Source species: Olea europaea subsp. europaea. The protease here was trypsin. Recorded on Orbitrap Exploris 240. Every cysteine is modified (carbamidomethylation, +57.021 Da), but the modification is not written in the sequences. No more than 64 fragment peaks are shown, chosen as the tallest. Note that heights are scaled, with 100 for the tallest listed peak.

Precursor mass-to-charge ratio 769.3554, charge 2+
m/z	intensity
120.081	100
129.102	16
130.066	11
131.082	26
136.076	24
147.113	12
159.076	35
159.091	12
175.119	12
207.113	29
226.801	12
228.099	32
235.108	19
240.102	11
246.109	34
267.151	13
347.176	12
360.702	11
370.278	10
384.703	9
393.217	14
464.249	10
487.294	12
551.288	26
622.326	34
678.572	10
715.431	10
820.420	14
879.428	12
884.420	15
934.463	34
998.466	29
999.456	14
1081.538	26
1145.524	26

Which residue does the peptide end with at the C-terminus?
Residue: lysine (K).

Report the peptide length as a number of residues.
A total of 14 residues.

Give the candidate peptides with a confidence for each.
{"SASFFNDFASAM(+15.99)VK": 0.99}

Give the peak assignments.
120.081 → imm(F)
159.076 → b2
246.109 → b3
934.463 → y9-CH4SO
622.326 → y6
228.099 → b3-H2O
998.466 → y9
207.113 → int SF-CO
131.082 → a2
1081.538 → y10-CH4SO
551.288 → y5
1145.524 → y10
235.108 → int SF
129.102 → y1-H2O
884.420 → y8
393.217 → y3
820.420 → y8-CH4SO
147.113 → y1
464.249 → y4

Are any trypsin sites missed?
None present.